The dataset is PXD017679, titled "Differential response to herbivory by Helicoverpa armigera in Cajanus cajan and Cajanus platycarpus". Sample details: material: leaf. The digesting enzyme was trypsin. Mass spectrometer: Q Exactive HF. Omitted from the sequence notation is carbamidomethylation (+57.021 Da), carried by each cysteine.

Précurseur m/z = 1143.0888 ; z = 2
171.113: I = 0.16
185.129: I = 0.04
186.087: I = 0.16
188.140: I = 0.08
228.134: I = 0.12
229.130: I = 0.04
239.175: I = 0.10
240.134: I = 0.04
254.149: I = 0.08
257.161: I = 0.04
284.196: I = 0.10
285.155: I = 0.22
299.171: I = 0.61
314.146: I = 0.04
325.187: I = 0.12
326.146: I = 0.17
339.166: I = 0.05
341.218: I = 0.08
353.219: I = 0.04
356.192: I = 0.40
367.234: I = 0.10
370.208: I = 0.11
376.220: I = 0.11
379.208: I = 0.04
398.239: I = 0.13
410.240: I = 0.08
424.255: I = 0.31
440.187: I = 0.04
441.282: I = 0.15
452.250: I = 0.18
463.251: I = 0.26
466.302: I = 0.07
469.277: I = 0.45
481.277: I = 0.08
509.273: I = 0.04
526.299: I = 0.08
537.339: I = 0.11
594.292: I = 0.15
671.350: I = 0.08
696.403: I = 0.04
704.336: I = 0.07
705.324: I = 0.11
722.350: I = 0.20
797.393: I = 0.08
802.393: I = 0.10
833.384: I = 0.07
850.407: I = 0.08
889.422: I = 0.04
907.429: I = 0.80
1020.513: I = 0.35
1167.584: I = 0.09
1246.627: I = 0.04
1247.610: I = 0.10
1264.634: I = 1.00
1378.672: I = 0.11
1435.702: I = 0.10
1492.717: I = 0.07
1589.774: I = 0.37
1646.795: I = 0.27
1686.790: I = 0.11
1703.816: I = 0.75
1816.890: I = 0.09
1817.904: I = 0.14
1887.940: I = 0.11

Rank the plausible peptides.
IGQVAIGGPGGNPFLGQQMSTQK 0.99

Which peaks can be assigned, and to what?
y3 = 376.220, y4 = 463.251, y5 = 594.292, y6 = 722.350, y7 = 850.407, y8 = 907.429, y9 = 1020.513, y10 = 1167.584, y11 = 1264.634, y12 = 1378.672, y13 = 1435.702, y14 = 1492.717, y15 = 1589.774, y16 = 1646.795, y17 = 1703.816, y18 = 1816.890, y19 = 1887.940, b2 = 171.113, b3 = 299.171, b4 = 398.239, b5 = 469.277, b8 = 696.403, y2-H2O = 257.161, y6-H2O = 704.336, y6-NH3 = 705.324, y7-NH3 = 833.384, y8-H2O = 889.422, y11-H2O = 1246.627, y11-NH3 = 1247.610, y17-NH3 = 1686.790, b5-NH3 = 452.250, a5 = 441.282, internal-AI = 185.129, internal-GQ = 186.087, internal-QV = 228.134, internal-VAI = 284.196, internal-GQV = 285.155, internal-GQQ = 314.146, internal-IGGP = 325.187, internal-PGGN = 326.146, internal-VAIG = 341.218, internal-GQVA = 356.192, internal-PFLGQQ = 671.350, y18 13C = 1817.904

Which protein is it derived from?
AAA+ ATPase domain-containing protein (KK1_019418, A0A151TCM8), residues 621 to 643.

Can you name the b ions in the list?
b2, b3, b4, b5 and b8.